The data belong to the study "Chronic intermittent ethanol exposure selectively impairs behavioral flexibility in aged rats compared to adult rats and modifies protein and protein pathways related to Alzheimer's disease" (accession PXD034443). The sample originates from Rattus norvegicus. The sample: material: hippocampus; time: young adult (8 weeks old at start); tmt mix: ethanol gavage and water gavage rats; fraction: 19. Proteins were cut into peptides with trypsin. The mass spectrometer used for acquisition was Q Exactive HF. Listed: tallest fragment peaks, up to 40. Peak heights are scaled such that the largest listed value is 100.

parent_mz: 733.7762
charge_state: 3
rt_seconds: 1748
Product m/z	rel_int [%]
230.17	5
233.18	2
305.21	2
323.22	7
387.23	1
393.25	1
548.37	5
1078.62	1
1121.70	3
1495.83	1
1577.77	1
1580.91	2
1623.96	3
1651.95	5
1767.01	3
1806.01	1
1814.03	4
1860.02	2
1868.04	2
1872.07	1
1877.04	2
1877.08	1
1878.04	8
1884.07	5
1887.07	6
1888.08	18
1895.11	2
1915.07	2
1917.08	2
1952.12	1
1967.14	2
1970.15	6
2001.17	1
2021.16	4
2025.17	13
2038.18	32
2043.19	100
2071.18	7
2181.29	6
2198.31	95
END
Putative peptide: [TMTpro]-GK[TMTpro]GNRPAYAGAPK[TMTpro] (0.90)
Modified residues: a TMTpro tag on the N-terminus, a TMTpro tag on K2 and a TMTpro tag on K13
Chemical formula: C80[13C]21H166N22[15N]6O25
Calculated monoisotopic mass: 2198.3106 Da
Mass error: -1.7 ppm
Explained intensity: 6%
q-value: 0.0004
Order taken from the database: G1-R5, P6-G10, P12-K13
Fragment annotation: 305.21 intact tag, 548.37 y(2), 1078.62 y(8), 1121.70 b(5), 1580.91 b(10), 1623.96 a(11), 1651.95 b(11)